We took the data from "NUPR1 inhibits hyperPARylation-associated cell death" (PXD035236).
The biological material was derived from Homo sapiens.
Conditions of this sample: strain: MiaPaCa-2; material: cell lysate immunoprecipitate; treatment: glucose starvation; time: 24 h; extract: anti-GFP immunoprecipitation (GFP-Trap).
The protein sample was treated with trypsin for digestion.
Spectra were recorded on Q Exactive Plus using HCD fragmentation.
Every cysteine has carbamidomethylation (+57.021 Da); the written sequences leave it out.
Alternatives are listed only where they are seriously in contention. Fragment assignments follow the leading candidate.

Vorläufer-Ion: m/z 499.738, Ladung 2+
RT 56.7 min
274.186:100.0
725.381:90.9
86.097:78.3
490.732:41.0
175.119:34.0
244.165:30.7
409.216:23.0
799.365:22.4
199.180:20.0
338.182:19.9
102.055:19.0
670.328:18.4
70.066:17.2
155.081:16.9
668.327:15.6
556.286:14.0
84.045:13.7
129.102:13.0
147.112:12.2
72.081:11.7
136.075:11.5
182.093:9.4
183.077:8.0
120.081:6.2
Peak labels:
y1 +R 175.119
y2 +Y 338.182
y3 +A 409.216
y4 +F 556.286
y5 +N 670.328
y6 +E 799.365
b2-H2O 182.093
b2-NH3 183.077
p-H2O++ 490.732
Imm-E-H2O 84.045
Imm-E 102.055
Imm-F 120.081
Imm-Y 136.075
ID: QAENFAYR (99%)
PTMs: none; Formula: C44H63N13O14; Share of listed intensity explained: 37%; Bonds covered: 6 of 7; Observed mass: 997.461 Da; Order not shown by the fragments: Q1-A2